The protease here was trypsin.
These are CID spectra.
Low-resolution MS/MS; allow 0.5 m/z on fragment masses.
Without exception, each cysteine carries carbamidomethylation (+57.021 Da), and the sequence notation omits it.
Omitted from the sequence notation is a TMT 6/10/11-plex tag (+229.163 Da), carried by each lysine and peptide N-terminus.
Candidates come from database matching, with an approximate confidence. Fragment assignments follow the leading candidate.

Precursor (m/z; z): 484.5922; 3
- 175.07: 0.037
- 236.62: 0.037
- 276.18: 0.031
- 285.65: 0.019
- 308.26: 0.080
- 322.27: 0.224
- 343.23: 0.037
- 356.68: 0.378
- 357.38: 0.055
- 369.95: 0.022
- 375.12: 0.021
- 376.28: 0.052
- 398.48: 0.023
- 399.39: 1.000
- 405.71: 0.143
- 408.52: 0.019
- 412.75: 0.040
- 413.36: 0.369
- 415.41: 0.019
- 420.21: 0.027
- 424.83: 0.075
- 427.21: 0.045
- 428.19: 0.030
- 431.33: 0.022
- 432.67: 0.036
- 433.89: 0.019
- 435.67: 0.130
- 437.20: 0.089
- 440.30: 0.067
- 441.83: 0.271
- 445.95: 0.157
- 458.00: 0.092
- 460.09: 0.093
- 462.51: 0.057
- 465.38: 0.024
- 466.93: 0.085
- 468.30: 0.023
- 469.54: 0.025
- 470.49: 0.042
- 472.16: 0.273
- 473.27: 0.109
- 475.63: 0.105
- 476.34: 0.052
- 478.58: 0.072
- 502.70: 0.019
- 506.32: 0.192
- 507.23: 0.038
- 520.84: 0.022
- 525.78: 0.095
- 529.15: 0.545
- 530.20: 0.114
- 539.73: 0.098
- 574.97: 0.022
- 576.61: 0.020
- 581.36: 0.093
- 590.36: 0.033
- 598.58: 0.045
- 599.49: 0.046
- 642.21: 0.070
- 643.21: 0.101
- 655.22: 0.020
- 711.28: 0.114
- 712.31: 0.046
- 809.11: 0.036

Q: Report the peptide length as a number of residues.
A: Residue count: 10.

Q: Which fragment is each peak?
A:
175.07: y1
276.18: y2
375.12: y3
472.16: y4
529.15: y5
642.21: y6
343.23: b1
643.21: b3
711.28: y7-H3PO4
424.83: y8-H3PO4++
356.68: b4-H3PO4++
413.36: b5-H3PO4++
441.83: b6-H3PO4++
590.36: b9-H3PO4++
506.32: b2 or y9-H3PO4++
539.73: b8-H3PO4++ or b7++
473.27: y4 13C
530.20: y5 13C

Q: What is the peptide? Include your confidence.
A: {"LYHS(+79.97)LGPVTR": 0.99}